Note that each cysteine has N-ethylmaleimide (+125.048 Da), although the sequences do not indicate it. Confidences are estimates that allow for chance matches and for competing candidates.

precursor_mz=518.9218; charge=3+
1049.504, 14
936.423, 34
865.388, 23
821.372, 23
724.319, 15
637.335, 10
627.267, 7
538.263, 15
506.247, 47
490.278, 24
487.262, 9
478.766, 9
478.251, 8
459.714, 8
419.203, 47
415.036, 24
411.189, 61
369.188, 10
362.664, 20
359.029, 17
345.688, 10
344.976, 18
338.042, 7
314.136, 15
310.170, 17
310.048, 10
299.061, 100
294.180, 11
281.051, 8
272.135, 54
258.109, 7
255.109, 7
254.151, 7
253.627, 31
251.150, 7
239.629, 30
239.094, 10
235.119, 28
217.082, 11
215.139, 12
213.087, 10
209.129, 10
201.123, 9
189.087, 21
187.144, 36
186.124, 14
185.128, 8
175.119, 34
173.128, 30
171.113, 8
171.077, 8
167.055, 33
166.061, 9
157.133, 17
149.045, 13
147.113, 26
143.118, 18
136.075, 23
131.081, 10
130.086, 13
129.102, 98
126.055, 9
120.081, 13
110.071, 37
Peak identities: {"y1": 175.119, "y4": 538.263, "y5": 637.335, "y6": 865.388, "y7": 936.423, "y8": 1049.504, "b2": 272.135, "b3": 369.188, "b4": 506.247, "b4(2+)": 253.627, "b5(2+)": 310.170, "b6(2+)": 345.688, "b7(2+)": 459.714, "b2-NH3": 255.109, "a4": 478.251, "H immonium": 110.071, "Y immonium": 136.075}
Suggested sequence: RDPHLACVAYER
Assignment confidence: confident
Modifications: only the fixed ones; Elemental formula: C67H103N21O20S; Error: +1.7 ppm; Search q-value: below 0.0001; Precursor neutral mass: 1553.744 Da; Stretches of unproven order: R1-D2, A9-E11

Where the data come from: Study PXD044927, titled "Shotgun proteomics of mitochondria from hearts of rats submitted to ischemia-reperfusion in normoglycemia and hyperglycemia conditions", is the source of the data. In terms of species, the sample is from Rattus norvegicus. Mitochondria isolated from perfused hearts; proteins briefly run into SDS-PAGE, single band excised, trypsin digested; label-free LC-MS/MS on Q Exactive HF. Digestion: trypsin. The peptides were measured on Q Exactive HF.